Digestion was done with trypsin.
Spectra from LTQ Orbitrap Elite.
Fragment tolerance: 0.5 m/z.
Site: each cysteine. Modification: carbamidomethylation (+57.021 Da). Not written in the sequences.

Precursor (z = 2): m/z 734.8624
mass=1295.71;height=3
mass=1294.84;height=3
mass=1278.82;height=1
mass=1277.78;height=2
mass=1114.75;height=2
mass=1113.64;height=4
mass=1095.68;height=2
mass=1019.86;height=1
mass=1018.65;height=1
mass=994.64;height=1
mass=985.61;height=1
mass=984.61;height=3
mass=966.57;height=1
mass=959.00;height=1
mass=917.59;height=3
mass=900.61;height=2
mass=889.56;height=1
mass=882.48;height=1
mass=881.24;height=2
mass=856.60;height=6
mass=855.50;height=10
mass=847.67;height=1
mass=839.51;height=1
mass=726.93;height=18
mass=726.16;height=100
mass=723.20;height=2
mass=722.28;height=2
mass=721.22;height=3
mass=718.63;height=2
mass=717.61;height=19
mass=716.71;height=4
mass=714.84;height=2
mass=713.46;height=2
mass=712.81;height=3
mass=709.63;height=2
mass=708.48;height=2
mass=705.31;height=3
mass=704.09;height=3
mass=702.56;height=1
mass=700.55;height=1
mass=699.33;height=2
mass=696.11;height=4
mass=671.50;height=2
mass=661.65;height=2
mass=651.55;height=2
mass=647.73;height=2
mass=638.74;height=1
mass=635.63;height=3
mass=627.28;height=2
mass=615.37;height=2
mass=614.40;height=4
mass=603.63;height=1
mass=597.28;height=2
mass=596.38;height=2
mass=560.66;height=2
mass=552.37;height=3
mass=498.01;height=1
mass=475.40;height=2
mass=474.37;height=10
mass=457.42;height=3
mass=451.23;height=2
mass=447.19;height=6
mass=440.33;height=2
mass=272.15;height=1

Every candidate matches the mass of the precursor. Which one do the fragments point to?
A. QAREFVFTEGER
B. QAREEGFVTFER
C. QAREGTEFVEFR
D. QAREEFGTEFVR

Pick B, QAREEGFVTFER.

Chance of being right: 99%
Peaks accounted for:
* 726.16 = precursor-18(2+)
* 855.50 = y7
* 856.60 = y7 M+1
* 1113.64 = y9
* 614.40 = b5
* 457.42 = a4
* 984.61 = y8
* 552.37 = y4
* 1294.84 = b11
* 1295.71 = b11 M+1
* 635.63 = y10(2+)
* 917.59 = b8
* 596.38 = b5-18
* 900.61 = b8-17
* 1114.75 = y9 M+1
* 985.61 = y8 M+1